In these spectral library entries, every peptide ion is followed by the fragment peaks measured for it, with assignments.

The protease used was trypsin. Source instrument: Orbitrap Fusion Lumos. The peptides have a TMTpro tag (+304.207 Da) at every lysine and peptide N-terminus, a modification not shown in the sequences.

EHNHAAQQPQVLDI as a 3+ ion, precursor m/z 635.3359
187.071  18.9
226.119  11.0
226.822  17.7
229.118  5.7 (y2-H2O)
230.170  9.7
247.129  4.5 (y2)
259.075  33.0
259.092  4.6
298.103  7.4
299.682  4.4
300.155  18.0
305.214  10.9 (intact tag)
316.114  13.7
344.164  7.9
356.163  16.7
372.159  19.3
388.287  12.2
411.714  10.0 (b4++)
413.185  8.1
425.738  5.0
429.176  13.4
439.724  7.4
447.231  14.2 (b5++)
451.320  100.0
482.749  13.7 (b6++)
494.334  6.1
534.358  14.6
546.778  27.7 (b7++)
555.293  13.2
582.360  31.9
596.810  6.5
598.354  17.4
602.293  9.8 (b8-NH3++)
603.317  3.6
610.808  51.3 (b8++)
646.392  5.2
663.401  11.5
694.395  4.2
709.374  6.6
710.392  4.8
711.404  18.9
712.407  20.0
714.849  3.0 (b10-NH3++)
723.365  12.1 (b10++)
727.399  9.5
728.401  11.4
747.424  2.4
840.439  4.4
850.467  3.8
871.416  3.1
872.418  4.2
874.422  3.1
880.458  3.3
893.455  3.4 (b5)
897.468  4.9
898.471  10.3
906.486  2.6
964.493  2.9 (b6)
1011.550  2.1 (y9)
1092.547  3.0 (b7)
1113.720  2.1
1156.576  1.6
1215.602  1.6
1220.612  3.0 (b8)
ID confidence: 99%

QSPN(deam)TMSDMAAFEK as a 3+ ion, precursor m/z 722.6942
226.815  19.8
226.832  9.2
230.170  20.3
232.177  6.8
305.214  25.5 (intact tag)
334.107  7.4
365.218  8.2
388.287  22.2
417.217  9.2
433.273  16.1 (b1)
436.256  21.2
450.317  9.3
451.320  69.1 (y1)
464.286  10.4
473.734  7.0
507.292  25.9
512.343  7.9
512.845  11.5
520.304  31.1 (b2)
525.839  10.9
526.340  47.9
526.842  63.4
558.832  24.6
566.345  9.3
580.363  29.2 (y2)
619.374  7.2
620.374  22.3
645.416  7.3
647.233  10.3
652.377  11.1
653.379  29.5
658.912  14.5
659.414  16.5
666.340  11.4
694.950  7.7
708.448  13.1
727.431  22.1 (y3)
752.447  27.2
798.467  18.6 (y4)
815.420  10.7 (b5-H2O)
833.431  20.6 (b5)
851.516  15.0
891.538  22.6
892.541  22.6
894.553  9.7
895.551  18.1
897.555  15.3
922.553  8.1
932.562  6.3
955.517  9.9
956.525  12.4
959.532  8.6
961.542  7.4
1003.600  25.0
1004.097  42.8
1019.606  17.5
1051.674  15.2
1052.675  18.4
1115.653  33.4
1116.657  100.0
1166.530  21.7 (b8)
1846.056  10.4
1848.040  10.0
1854.080  11.4
ID confidence: 95%